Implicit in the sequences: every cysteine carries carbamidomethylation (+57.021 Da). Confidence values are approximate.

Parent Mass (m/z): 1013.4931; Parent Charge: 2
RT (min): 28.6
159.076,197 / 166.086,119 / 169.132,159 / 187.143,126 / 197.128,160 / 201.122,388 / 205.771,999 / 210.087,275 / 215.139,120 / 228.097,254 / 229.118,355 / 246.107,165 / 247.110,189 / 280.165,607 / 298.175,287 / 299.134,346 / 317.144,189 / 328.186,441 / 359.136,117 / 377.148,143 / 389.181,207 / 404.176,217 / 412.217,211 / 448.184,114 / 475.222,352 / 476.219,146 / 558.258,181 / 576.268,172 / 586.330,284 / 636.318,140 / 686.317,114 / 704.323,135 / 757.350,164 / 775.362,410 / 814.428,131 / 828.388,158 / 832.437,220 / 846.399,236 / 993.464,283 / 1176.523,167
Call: DIVM(ox)TQAAFSNPVTLGTSAS
Conf.: almost certain
Mods: oxidation on M4
Formula: C86H140N22O32S
Precursor mass error: -0.4 ppm
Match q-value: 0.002
Neutral mass: 2024.972 Da
Order not shown by the fragments: D1-I2, S10-N11, P12-V13, T14-S20
Peak labels: 636.318 [y7+] | 832.437 [y9+] | 229.118 [b2+] | 328.186 [b3+] | 475.222 [b4+] | 576.268 [b5+] | 704.323 [b6+] | 775.362 [b7+] | 846.399 [b8+] | 993.464 [b9+] | 159.076 [y2-H2O+] | 246.107 [y3-H2O+] | 404.176 [y5-H2O+] | 814.428 [y9-H2O+] | 558.258 [b5-H2O+] | 686.317 [b6-H2O+] | 757.350 [b7-H2O+] | 828.388 [b8-H2O+] | 1176.523 [b11-H2O+] | 201.122 [a2+] | 169.132 [int(PV-CO)] | 187.143 [int(TL-CO)] | 197.128 [int(PV)] | 215.139 [int(TL)] | 247.110 [int(VM(ox))] | 280.165 [int(PVT-H2O)] | 298.175 [int(PVT)] | 299.134 [int(SNP)] | 317.144 [int(GTSA)] | 359.136 [int(M(ox)TQ-H2O)] | 377.148 [int(M(ox)TQ)] | 412.217 [int(NPVT)] | 448.184 [int(M(ox)TQA)] | 476.219 [int(VM(ox)TQ)]

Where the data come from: The origin of the sample is Mus musculus. Sample conditions: treatment: anti-MCCA antibody pull-down. Proteins were digested with trypsin. Acquired on Q Exactive with HCD.